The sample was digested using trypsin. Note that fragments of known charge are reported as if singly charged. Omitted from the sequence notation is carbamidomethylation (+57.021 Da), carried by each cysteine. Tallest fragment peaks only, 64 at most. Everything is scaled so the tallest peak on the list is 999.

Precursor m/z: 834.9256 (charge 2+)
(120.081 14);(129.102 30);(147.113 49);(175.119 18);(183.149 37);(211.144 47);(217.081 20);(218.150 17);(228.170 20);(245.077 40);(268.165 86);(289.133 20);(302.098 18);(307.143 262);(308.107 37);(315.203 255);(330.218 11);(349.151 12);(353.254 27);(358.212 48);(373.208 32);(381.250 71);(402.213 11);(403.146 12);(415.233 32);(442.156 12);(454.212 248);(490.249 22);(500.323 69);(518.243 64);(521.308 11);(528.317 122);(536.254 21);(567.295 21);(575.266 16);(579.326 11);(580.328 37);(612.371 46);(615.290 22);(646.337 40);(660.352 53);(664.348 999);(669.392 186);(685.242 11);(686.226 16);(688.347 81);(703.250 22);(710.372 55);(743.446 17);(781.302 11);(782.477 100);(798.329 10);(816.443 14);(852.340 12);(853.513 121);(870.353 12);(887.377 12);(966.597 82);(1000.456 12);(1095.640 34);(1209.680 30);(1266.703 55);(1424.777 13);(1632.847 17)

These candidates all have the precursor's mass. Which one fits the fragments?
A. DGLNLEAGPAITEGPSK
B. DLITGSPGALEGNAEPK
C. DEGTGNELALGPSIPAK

Option C.

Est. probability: 0.99
Matched peaks:
  147.113 y1 +K
  218.150 y2 +A
  315.203 y3 +P
  612.371 y6 +PSI
  669.392 y7 +G
  782.477 y8 +L
  853.513 y9 +A
  966.597 y10 +L
  1095.640 y11 +E
  1209.680 y12 +N
  1266.703 y13 +G
  1424.777 y15 +GT
  245.077 b2 +DE
  302.098 b3 +G
  403.146 b4 +T
  703.250 b7 +GNE
  887.377 b9 +LA
  1000.456 b10 +L
  129.102 y1-H2O
  442.156 b5-H2O
  685.242 b7-H2O
  686.226 b7-NH3
  798.329 b8-H2O
  870.353 b9-NH3
  217.081 a2
  268.165 internal LGP